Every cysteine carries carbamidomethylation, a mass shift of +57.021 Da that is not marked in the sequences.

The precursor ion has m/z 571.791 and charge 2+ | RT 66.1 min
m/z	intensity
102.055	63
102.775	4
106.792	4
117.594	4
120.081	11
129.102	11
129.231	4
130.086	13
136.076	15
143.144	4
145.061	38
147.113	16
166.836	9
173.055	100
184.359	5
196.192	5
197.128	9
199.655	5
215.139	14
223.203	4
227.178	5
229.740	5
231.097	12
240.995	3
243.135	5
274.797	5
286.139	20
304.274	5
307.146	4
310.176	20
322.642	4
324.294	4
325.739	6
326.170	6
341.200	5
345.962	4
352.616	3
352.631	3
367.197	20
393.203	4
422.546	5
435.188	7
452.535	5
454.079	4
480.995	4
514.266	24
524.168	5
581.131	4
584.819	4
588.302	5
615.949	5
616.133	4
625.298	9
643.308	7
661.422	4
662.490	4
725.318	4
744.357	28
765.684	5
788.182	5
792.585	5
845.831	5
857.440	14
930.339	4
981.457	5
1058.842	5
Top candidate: [+43.0058]-ELLTEFGYK
Assignment confidence: confident, 99%
Elemental formula: C53H79N11O17; Theoretical neutral mass: 1141.5655 Da; Backbone bonds with an ion: 8 of 8; Species: Homo sapiens; Order taken from the database: none
Matched peaks:
102.055,Imm-E
120.081,Imm-F
129.102,y1-H2O+
130.086,y1-NH3+
136.076,Imm-Y
145.061,a1+
147.113,y1+
173.055,b1+
197.128,internal LT-H2O
215.139,internal LT
231.097,internal TE
286.139,b2+
310.176,y2+
367.197,y3+
435.188,internal TEFG
514.266,y4+
625.298,y5-H2O+
643.308,y5+
744.357,y6+
857.440,y7+

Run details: Derived from Homo sapiens. Conditions of this sample: clinical group: histologically normal; time: adult; material: monocytes; extract: basic reversed-phase peptide fractionation; method: basic reversed-phase fractionation, LTQ Orbitrap Velos; fraction: 09. Digestion enzyme: trypsin. Which fragmentation method? HCD.